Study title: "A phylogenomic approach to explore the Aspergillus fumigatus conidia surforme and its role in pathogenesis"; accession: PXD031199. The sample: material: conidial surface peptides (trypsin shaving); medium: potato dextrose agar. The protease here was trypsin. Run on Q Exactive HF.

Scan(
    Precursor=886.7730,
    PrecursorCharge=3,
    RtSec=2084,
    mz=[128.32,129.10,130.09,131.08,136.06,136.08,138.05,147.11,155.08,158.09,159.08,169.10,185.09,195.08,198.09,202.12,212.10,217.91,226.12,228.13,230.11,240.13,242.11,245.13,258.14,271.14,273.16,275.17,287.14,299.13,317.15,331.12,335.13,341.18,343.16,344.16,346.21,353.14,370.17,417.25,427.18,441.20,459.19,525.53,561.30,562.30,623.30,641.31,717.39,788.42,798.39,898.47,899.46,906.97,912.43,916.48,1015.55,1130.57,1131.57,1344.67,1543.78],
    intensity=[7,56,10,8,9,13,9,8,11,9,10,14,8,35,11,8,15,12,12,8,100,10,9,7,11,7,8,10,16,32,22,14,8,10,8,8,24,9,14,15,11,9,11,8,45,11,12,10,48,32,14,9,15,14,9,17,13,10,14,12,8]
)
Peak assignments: 147.11 y1 +K; 275.17 y2 +Q; 346.21 y3 +A; 417.25 y4 +A; 561.30 y6 +GS; 717.39 y8 +GV; 788.42 y9 +A; 916.48 y10 +Q; 1015.55 y11 +V; 1130.57 y12 +D; 1344.67 y14 +DV; 1543.78 y16 +AK; 906.97 y19(2+) +PAT; 230.11 b2 +TQ; 317.15 b3 +S; 129.10 y1-H2O; 130.09 y1-NH3; 258.14 y2-NH3; 898.47 y10-H2O; 899.46 y10-NH3; 212.10 b2-H2O; 299.13 b3-H2O; 370.17 b4-H2O; 202.12 a2; 131.08 internal SA-CO; 159.08 internal SA; 169.10 internal PA; 228.13 internal VQ; 287.14 internal QSA; 341.18 internal PATA; 343.16 internal DVQ; 1131.57 y12 iso1
Possible sequences:
1. TQSATGGQDPATAKDVDVQAGVGSAAQK, probability 99%
Chemical formula: C108H180N34O44
Precursor error: +3.0 ppm
Intensity explained: 67%
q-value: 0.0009
Cleavage: one end was not made by the enzyme
Order taken from the database: T1-Q2, A4-D9, P10-T12, A13-K14, D15-V16, G21-V22, G23-S24